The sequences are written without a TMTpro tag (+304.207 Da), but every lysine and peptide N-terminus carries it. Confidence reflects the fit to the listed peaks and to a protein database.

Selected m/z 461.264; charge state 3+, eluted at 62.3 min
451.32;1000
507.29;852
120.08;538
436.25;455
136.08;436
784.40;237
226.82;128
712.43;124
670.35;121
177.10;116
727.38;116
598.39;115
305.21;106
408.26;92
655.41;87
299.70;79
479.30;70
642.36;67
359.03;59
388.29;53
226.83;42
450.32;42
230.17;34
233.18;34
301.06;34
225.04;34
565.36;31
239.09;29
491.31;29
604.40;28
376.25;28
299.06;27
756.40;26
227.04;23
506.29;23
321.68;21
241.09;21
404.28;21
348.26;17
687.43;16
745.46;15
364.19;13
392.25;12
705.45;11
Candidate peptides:
- MAYGGFK - 99%
Mods: only the fixed ones; Elemental formula: C52[13C]14H102N10[15N]4O15S; Theoretical neutral mass: 1380.7721 Da; Matched intensity: 83%; Bonds covered: 6 of 6; Taxon: Bdellovibrio bacteriovorus
Assigned peaks:
- 120.08: immonium F
- 136.08: immonium Y
- 299.70: y2(2+)
- 305.21: intact tag
- 408.26: a1
- 436.25: b1
- 451.32: y1
- 479.30: a2
- 507.29: b2
- 598.39: y2
- 642.36: a3
- 655.41: y3
- 670.35: b3
- 712.43: y4
- 727.38: b4
- 756.40: a5
- 784.40: b5

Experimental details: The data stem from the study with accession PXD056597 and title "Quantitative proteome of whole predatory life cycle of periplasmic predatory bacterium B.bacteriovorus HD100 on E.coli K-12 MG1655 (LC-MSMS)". In terms of species, the sample is from Bdellovibrio bacteriovorus HD100. Sample conditions: strain: HD100 and K-12 MG1655; material: cell pellet; genotype: wild type; medium: Ca/HEPES buffer. The digesting enzyme was trypsin. The instrument was Orbitrap Fusion Lumos.